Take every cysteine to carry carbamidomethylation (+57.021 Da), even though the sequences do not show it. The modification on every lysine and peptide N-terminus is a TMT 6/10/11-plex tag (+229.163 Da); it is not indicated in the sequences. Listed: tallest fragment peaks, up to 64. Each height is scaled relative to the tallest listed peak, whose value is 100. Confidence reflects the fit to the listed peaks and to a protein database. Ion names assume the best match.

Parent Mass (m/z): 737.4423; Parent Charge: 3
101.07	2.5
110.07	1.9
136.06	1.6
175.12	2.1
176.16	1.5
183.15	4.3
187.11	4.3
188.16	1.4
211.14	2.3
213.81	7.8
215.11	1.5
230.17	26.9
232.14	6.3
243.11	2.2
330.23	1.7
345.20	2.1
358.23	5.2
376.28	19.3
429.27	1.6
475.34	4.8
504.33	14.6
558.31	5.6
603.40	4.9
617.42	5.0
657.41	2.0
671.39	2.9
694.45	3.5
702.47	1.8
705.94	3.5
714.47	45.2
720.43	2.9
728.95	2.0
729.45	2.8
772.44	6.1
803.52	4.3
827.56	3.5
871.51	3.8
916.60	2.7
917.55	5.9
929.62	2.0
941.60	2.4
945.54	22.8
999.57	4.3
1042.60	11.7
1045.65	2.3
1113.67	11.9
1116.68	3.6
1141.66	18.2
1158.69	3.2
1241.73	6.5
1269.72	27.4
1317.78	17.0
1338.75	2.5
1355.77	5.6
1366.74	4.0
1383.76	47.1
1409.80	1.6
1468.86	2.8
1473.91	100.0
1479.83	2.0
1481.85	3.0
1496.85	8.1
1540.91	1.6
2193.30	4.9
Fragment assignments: imm Q = 101.07; int LP-28 = 183.15; int LP = 211.14; int QN-28 = 215.11; whole tag = 230.17; int QN = 243.11; b1 = 345.20; y1 = 376.28; y2 = 504.33; y3 = 617.42; y4 = 714.47; y5 = 827.56; a4 = 917.55; y6 = 941.60; b4 = 945.54; b5 = 1042.60; a6 = 1113.67; b6 = 1141.66; a7 = 1241.73; b7 = 1269.72; a8 = 1355.77; b8-17 = 1366.74; b8 = 1383.76; a9 = 1468.86; b9-17 = 1479.83; b9 = 1496.85
Top candidate: DKNEPVQNLPIQK, confident
PTMs: only the fixed ones
Bonds covered: 10 of 12
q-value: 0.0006
Protein: Phospholipase D1 (PLD1, Q13393)
Observed mass: 2209.305 Da

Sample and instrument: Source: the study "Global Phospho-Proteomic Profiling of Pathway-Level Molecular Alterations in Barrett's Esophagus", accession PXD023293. Source species: Homo sapiens. Sample conditions: material: esophageal biopsy; multiplexed: Barrett's esophagus, paired adjacent normal and non-Barrett's control biopsies. Digestion: trypsin. The mass spectrometer was Q Exactive HF-X. The software merged each recognised isotope cluster into one peak at charge 1.